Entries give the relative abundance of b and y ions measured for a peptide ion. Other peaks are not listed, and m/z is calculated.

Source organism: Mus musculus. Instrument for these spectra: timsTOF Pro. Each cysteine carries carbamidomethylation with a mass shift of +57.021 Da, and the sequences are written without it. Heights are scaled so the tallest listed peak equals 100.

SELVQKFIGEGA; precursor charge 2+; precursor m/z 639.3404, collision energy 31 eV
721.388; 100.0 "y7"
832.456; 97.2 "b7"
1002.562; 87.5 "b9"
429.234; 80.6 "b4"
330.166; 76.4 "b3"
333.140; 76.4 "y4"
849.446; 50.0 "y8"
945.540; 47.2 "b8"
593.293; 43.1 "y6"
557.293; 34.7 "b5"
1061.599; 34.7 "y10"
948.515; 26.4 "y9"

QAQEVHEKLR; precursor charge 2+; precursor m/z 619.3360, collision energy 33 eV
682.399; 100.0 "y5"
328.162; 64.8 "b3"
545.341; 52.8 "y4"
416.298; 44.3 "y3"
781.468; 44.3 "y6"
910.510; 40.9 "y7"
457.204; 38.6 "b4"
556.273; 34.1 "b5"
822.374; 26.7 "b7"
693.331; 25.0 "b6"
950.469; 23.9 "b8"
1038.569; 5.1 "y8"

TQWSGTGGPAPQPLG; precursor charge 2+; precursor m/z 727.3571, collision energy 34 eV
943.427; 100.0 "b10"
1038.521; 74.4 "y12"
718.315; 60.4 "b7"
511.287; 58.2 "y5"
736.399; 50.0 "y8"
951.489; 43.0 "y11"
1040.480; 30.2 "b11"
793.420; 27.9 "y9"
661.294; 10.5 "b6"